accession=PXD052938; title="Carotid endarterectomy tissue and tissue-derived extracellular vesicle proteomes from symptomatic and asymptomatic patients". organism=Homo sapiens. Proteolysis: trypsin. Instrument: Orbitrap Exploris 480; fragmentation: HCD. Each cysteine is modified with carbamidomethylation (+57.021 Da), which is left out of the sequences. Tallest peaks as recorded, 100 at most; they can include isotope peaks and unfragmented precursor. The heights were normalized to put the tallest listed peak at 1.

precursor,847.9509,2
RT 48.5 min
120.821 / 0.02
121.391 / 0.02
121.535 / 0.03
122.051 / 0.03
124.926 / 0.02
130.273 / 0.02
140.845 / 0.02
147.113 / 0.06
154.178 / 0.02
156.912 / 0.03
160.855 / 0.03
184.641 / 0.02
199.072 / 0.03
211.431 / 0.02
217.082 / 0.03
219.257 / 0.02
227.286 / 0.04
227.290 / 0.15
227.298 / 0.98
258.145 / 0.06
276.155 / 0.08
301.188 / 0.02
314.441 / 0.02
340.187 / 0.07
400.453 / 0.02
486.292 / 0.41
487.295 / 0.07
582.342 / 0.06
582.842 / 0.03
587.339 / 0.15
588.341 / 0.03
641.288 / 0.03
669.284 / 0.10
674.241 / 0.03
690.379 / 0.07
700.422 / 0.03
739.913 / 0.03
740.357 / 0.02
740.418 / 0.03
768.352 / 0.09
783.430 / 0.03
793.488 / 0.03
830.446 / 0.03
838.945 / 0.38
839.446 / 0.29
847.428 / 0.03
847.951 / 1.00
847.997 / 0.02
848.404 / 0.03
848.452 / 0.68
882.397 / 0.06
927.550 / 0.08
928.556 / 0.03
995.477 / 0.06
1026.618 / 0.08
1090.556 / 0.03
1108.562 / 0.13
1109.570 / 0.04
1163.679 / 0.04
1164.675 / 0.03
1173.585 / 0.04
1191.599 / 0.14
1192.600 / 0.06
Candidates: {"ESVTDHVNLITPLEK": 0.99}
Modified residues: none | Molecular formula: C74H123N19O26 | Theoretical neutral mass: 1693.8887 Da | Mass error: -0.8 ppm | Explained intensity: 72% | Backbone bonds with an ion: 12 of 14 | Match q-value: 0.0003 | Protein's organism: Homo sapiens | Precursor neutral mass: 1693.887 Da | Residues whose order the peaks leave open: T4-D5, P12-L13
Peak assignments: 147.113 = y(1); 276.155 = y(2); 486.292 = y(4); 587.339 = y(5); 700.422 = y(6); 927.550 = y(8); 1026.618 = y(9); 1163.679 = y(10); 582.342 = y(10)++; 690.379 = y(12)++; 739.913 = y(13)++; 783.430 = y(14)++; 217.082 = b(2); 669.284 = b(6); 768.352 = b(7); 882.397 = b(8); 995.477 = b(9); 1108.562 = b(10); 258.145 = y(2)-H2O; 199.072 = b(2)-H2O; 1090.556 = b(10)-H2O; 1191.599 = b(11)-H2O; 641.288 = a(6); 740.357 = a(7); 838.945 = prec-H2O++; 847.951 = prec++; 340.187 = internal PLE; 487.295 = y(4) iso1; 582.842 = y(10)++ iso1; 588.341 = y(5) iso1; 740.418 = y(13)++ iso1; 839.446 = prec-H2O++ iso1; 848.452 = prec++ iso1; 928.556 = y(8) iso1; 1109.570 = b(10) iso1; 1164.675 = y(10) iso1; 1192.600 = b(11)-H2O iso1